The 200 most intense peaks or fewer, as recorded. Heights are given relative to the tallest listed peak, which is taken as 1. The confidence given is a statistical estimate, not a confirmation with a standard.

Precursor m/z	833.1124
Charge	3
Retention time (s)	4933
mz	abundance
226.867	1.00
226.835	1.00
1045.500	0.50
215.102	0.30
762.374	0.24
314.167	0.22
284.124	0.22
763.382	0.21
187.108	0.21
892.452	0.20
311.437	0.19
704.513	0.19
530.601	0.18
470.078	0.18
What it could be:
1. DVVLTQTPLSLSVVPGEPASISC[+57.0215]K | tentative, 60%
Precursor neutral mass: 2496.315 Da
Interpreted peaks: a2 at 187.108 | b2 at 215.102 | internal PGE at 284.124 | b3 at 314.167 | y7 at 762.374 | y7 M+1 at 763.382 | y10 at 1045.500

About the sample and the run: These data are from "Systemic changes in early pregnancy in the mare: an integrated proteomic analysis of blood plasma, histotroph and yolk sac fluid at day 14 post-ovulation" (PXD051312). The sample is from Equus caballus. Sample conditions: health: non-pregnant; time: day 14 post-ovulation. Digestion: trypsin. Acquired with HCD fragmentation.